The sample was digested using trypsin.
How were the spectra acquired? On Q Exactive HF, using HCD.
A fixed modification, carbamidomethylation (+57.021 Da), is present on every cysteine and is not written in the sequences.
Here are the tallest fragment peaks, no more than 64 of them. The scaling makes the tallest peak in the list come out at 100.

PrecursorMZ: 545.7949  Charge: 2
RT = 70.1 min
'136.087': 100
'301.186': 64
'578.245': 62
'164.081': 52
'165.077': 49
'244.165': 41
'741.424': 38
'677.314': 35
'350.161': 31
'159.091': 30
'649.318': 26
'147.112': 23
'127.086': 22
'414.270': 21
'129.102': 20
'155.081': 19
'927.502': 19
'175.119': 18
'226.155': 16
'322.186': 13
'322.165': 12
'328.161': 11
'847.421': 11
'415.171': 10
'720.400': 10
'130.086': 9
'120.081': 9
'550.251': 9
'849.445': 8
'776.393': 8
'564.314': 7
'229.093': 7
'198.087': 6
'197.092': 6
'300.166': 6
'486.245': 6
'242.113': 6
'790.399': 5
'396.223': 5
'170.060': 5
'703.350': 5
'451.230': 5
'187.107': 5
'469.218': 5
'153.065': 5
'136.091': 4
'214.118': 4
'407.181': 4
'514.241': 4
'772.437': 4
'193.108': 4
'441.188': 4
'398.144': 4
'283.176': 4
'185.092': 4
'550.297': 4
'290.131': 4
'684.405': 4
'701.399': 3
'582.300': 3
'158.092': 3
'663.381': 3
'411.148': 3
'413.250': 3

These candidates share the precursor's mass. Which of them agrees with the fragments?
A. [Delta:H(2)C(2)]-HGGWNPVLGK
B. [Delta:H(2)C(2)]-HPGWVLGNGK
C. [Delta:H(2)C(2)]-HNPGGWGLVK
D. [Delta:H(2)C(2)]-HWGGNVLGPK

D. Series b and y, matched ions: 4 for A, 3 for B, 3 for C and 14 for D.

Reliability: 90%
Marked peaks:
| m/z | ion |
|---|---|
| 127.09 | internal-GP-CO |
| 129.10 | y1-H2O |
| 130.09 | y1-NH3 |
| 136.09 | a1 |
| 147.11 | y1 |
| 155.08 | internal-GP |
| 159.09 | imm(W) |
| 164.08 | b1 |
| 214.12 | internal-NV |
| 226.16 | y2-H2O |
| 229.09 | internal-GGN |
| 244.17 | y2 |
| 283.18 | y3-H2O |
| 301.19 | y3 |
| 322.17 | a2 |
| 328.16 | internal-GGNV |
| 350.16 | b2 |
| 407.18 | b3 |
| 414.27 | y4 |
| 415.17 | internal-WGGN |
| 550.25 | a5 |
| 578.25 | b5 |
| 649.32 | a6 |
| 677.31 | b6 |
| 684.41 | y7 |
| 741.42 | y8 |
| 790.40 | b7 |
| 847.42 | b8 |
| 927.50 | y9 |